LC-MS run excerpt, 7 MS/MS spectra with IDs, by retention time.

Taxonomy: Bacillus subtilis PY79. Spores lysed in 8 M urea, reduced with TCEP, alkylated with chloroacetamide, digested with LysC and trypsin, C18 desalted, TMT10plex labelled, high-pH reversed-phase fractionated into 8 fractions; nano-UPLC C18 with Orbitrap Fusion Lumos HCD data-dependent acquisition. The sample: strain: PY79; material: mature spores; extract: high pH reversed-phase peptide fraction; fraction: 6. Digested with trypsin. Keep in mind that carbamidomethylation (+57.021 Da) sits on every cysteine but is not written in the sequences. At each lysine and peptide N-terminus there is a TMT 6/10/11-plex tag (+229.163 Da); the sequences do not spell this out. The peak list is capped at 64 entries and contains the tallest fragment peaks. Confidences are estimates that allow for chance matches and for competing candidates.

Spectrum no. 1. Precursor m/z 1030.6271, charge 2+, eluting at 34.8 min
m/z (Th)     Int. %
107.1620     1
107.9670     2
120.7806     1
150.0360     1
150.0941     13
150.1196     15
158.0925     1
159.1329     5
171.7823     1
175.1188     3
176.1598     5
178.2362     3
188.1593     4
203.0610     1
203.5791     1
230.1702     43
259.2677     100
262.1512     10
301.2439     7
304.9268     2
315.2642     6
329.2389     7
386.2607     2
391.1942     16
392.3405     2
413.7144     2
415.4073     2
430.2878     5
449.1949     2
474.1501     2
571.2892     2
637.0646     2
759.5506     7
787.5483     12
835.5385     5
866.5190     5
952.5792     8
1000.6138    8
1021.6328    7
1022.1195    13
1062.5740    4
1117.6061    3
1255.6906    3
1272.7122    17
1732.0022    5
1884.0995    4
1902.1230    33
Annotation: y1-NH3 = 158.0925, y1 = 175.1188, whole tag = 230.1702, y2 = 262.1512, a1 = 301.2439, b1 = 329.2389, y3 = 391.1942, b2 = 430.2878, a3 = 759.5506, b3 = 787.5483, y7 = 1062.5740, y9-NH3 = 1255.6906, y9 = 1272.7122
Best hit: VTKPLAQKDESR picked at isotope +1
Match confidence: firm, 99%
Runners-up: none found
Backbone bonds with an ion: 7 of 11
Species: Bacillus subtilis
Observed mass: 2059.240 Da (M+1 peak)
Residues the ladder does not order: P4-L5, A6-D9

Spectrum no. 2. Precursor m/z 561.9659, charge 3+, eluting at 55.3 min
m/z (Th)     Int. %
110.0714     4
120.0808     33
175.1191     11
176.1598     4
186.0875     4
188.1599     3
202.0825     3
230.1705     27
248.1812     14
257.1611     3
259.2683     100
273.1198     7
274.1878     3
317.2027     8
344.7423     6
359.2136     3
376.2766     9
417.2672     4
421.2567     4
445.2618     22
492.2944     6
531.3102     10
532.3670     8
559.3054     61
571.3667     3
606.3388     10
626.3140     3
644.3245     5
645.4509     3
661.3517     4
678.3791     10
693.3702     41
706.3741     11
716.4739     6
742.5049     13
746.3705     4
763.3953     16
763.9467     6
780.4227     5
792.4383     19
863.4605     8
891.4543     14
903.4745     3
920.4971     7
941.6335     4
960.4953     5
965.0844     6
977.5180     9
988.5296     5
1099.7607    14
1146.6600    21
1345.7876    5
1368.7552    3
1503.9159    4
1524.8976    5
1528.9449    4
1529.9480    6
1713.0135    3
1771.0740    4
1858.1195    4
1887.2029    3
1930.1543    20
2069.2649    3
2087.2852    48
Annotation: imm. F = 120.0808, y1 = 175.1191, internal GQ = 186.0875, internal SN = 202.0825, whole tag = 230.1705, y2-NH3 = 257.1611, internal SNA = 273.1198, y2 = 274.1878, b1 = 317.2027, a2 = 417.2672, y3 = 421.2567, b2 = 445.2618, y4 = 492.2944, a3 = 531.3102, b3 = 559.3054, y5 = 606.3388, a4 = 678.3791, y6 = 693.3702, b4 = 706.3741, b5-NH3 = 746.3705, b5 = 763.3953, y7 = 792.4383, a6 = 863.4605, b6 = 891.4543, y8-NH3 = 903.4745, y8 = 920.4971, y9-NH3 = 960.4953, y9 = 977.5180
Best hit: SQNFGQVSNAFVR picked at isotope +1
Match confidence: firm, 99%
Runners-up: none found
Backbone bonds with an ion: 12 of 12
Observed mass: 1682.876 Da (M+1 peak)
Residues the ladder does not order: none

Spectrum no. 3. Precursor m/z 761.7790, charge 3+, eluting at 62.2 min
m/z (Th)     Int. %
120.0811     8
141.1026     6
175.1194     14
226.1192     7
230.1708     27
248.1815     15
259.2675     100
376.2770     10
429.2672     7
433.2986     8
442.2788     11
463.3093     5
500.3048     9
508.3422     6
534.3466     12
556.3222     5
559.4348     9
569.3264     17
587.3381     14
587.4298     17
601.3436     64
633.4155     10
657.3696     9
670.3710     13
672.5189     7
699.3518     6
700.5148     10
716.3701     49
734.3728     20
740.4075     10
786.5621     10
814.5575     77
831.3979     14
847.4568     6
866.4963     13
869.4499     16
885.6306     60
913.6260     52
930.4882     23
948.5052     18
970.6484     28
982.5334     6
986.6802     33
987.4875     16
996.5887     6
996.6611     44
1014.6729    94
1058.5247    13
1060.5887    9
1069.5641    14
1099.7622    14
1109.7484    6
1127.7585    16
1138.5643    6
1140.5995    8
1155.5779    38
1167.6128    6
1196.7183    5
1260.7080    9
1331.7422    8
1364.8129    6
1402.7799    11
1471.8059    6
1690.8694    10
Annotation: y1 = 175.1194, internal PAG = 226.1192, whole tag = 230.1708, a1 = 559.4348, b1 = 587.4298, y5 = 601.3436, a2 = 672.5189, b2 = 700.5148, y6 = 716.3701, a3 = 786.5621, b3 = 814.5575, y7 = 831.3979, a4 = 885.6306, b4 = 913.6260, a5 = 986.6802, y9 = 987.4875, b5-H2O = 996.6611, b5 = 1014.6729, y10 = 1058.5247, a6 = 1099.7622, b6-H2O = 1109.7484, b6 = 1127.7585, y11 = 1155.5779
Best hit: KINVTIPAGVDDGQQLR picked at isotope +1
Match confidence: firm, 99%
Runners-up: none found
Backbone bonds with an ion: 12 of 16
Species: Bacillus subtilis
Observed mass: 2282.315 Da (M+1 peak)
Residues the ladder does not order: G9-V10, G13-L16

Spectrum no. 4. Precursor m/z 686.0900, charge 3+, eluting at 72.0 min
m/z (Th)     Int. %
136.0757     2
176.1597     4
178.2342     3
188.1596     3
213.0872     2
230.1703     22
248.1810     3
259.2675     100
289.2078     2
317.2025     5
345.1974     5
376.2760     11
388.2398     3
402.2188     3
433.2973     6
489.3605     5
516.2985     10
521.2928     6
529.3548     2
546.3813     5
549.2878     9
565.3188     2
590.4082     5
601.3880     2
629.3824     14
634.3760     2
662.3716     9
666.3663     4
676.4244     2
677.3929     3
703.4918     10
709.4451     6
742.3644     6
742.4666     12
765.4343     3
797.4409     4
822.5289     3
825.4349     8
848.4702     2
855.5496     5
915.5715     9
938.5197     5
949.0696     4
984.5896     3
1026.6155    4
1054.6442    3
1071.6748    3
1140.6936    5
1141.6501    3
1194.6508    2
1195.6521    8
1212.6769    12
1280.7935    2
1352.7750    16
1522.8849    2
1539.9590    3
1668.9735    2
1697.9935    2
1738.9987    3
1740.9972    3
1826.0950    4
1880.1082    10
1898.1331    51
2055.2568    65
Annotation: whole tag = 230.1703, a1 = 289.2078, b1 = 317.2025, y1 = 376.2760, b2 = 388.2398, y2 = 489.3605, b3 = 516.2985, y3 = 590.4082, a4 = 601.3880, b4 = 629.3824, y4 = 703.4918, b5 = 742.4666, b6 = 855.5496, y6 = 915.5715, b7 = 984.5896, y7-NH3 = 1054.6442, y7 = 1071.6748, b8 = 1140.6936, b10 = 1352.7750, y11 = 1539.9590, parent = 2055.2568
Best hit: SAQLLIERPDLTIK picked at isotope +1
Match confidence: firm, 99%
Runners-up: none found
Backbone bonds with an ion: 12 of 13
Species: Bacillus subtilis
Observed mass: 2055.248 Da (M+1 peak)
Residues the ladder does not order: P9-D10

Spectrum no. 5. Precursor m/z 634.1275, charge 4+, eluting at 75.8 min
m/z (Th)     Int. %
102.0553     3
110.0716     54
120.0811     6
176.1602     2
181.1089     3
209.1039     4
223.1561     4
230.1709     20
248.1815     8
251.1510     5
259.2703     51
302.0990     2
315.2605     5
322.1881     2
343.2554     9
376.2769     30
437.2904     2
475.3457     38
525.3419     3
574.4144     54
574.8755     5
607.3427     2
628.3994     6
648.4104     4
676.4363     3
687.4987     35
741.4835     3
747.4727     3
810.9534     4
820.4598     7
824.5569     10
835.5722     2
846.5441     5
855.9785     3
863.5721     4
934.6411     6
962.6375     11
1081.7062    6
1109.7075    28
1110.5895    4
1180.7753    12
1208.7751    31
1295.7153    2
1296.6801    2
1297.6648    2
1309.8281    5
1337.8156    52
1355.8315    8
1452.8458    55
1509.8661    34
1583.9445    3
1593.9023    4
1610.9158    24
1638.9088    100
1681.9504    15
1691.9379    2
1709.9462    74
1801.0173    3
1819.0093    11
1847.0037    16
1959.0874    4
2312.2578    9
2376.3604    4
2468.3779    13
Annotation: imm. E = 102.0553, imm. H = 110.0716, imm. F = 120.0811, internal AH-CO = 181.1089, internal AH = 209.1039, internal HL-CO = 223.1561, whole tag = 230.1709, internal HL = 251.1510, internal EN(deam)G = 302.0990, a1 = 315.2605, internal AHL = 322.1881, b1 = 343.2554, y1 = 376.2769, y2 = 475.3457, y3 = 574.4144, b4-NH3 = 676.4363, y4 = 687.4987, b5-NH3 = 747.4727, b13-H2O++ = 810.9534, y5 = 824.5569, a6 = 835.5722, b6-NH3 = 846.5441, b6 = 863.5721, a7 = 934.6411, b7 = 962.6375, a8 = 1081.7062, b8 = 1109.7075, a9 = 1180.7753, b9 = 1208.7751, a10 = 1309.8281, b10 = 1337.8156, b11 = 1452.8458, b12 = 1509.8661, a13 = 1610.9158, b13 = 1638.9088, a14 = 1681.9504, b14-H2O = 1691.9379, b14 = 1709.9462, a15 = 1819.0093, b15 = 1847.0037
Best hit: IPRPAVVFVEN(deam)GEAHLVVK
Match confidence: firm, 98%
Runners-up: none found
Backbone bonds with an ion: 14 of 18
Species: Bacillus subtilis
Observed mass: 2532.481 Da
Residues the ladder does not order: P2-V6

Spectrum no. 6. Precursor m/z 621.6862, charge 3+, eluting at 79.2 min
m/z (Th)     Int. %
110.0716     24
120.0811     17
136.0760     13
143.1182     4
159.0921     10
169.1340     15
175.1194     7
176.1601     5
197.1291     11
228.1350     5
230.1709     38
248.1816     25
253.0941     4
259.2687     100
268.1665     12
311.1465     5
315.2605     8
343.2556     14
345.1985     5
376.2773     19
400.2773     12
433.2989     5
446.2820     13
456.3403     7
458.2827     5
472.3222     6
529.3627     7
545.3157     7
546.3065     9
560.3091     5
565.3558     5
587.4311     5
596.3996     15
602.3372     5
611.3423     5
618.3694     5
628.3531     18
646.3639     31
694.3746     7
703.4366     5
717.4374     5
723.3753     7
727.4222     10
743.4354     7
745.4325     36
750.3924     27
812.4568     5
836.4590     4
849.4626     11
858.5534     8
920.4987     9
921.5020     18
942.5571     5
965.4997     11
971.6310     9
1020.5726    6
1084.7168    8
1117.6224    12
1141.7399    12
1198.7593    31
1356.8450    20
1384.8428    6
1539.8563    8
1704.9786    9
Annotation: imm. F = 120.0811, y1 = 175.1194, internal AVG = 228.1350, whole tag = 230.1709, internal PVA = 268.1665, b1 = 345.1985, b2 = 458.2827, b3 = 545.3157, y5 = 546.3065, a4 = 618.3694, b4-H2O = 628.3531, b4 = 646.3639, a5 = 717.4374, b5-H2O = 727.4222, b5 = 745.4325, y7 = 750.3924, y8 = 849.4626, y9 = 920.4987, y9 iso1 = 921.5020
Best hit: DLSTVPVAVGFGISNR picked at isotope +2
Match confidence: firm, 99%
Runners-up: none found
Backbone bonds with an ion: 10 of 15
Species: Bacillus subtilis
Observed mass: 1862.037 Da (M+2 peak)
Residues the ladder does not order: P6-V7, G10-F11, G12-N15

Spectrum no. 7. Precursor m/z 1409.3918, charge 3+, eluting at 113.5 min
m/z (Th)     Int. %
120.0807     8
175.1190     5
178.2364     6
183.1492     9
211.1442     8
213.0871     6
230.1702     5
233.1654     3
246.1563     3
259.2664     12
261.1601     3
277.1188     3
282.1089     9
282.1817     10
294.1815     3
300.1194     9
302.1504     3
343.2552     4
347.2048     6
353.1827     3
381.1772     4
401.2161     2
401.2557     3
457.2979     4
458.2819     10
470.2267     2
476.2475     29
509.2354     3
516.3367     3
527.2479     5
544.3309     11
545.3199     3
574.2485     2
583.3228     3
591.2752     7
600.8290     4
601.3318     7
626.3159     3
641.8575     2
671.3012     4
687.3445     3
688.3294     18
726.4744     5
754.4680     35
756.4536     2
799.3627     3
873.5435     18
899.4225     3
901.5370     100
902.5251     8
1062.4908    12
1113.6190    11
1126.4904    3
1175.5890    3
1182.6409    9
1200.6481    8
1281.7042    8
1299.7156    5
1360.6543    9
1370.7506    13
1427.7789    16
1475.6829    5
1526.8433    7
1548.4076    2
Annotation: imm. F = 120.0807, y1 = 175.1190, internal PL-CO = 183.1492, internal PL = 211.1442, internal PN(deam) = 213.0871, whole tag = 230.1702, internal LF-CO = 233.1654, y2 = 246.1563, internal LF = 261.1601, internal FE = 277.1188, internal PN(deam)S-H2O = 282.1089, internal PLA = 282.1817, internal PN(deam)S = 300.1194, b1 = 343.2552, y3 = 347.2048, b2 = 457.2979, internal PN(deam)SVA = 470.2267, y4 = 476.2475, a3 = 516.3367, internal PN(deam)SVAG = 527.2479, b3 = 544.3309, internal PLAFTA = 601.3318, y6 = 687.3445, a5 = 726.4744, b5 = 754.4680, a6 = 873.5435, b6 = 901.5370, b8 = 1113.6190, b9-H2O = 1182.6409, b9 = 1200.6481, b10-H2O = 1281.7042, b10 = 1299.7156, b11 = 1370.7506, b12 = 1427.7789, b13 = 1526.8433
Best hit: LNSPLFPN(deam)SVAGVIFEPLAFTAVADGQIYM(ox)QPNETAR picked at isotope +2
Match confidence: good, 90%
Runners-up: none found
Backbone bonds with an ion: 16 of 36
Species: Bacillus subtilis
Observed mass: 4225.154 Da (M+2 peak)
Residues the ladder does not order: P4-L5, P7-N8, I14-Q31, P32-N33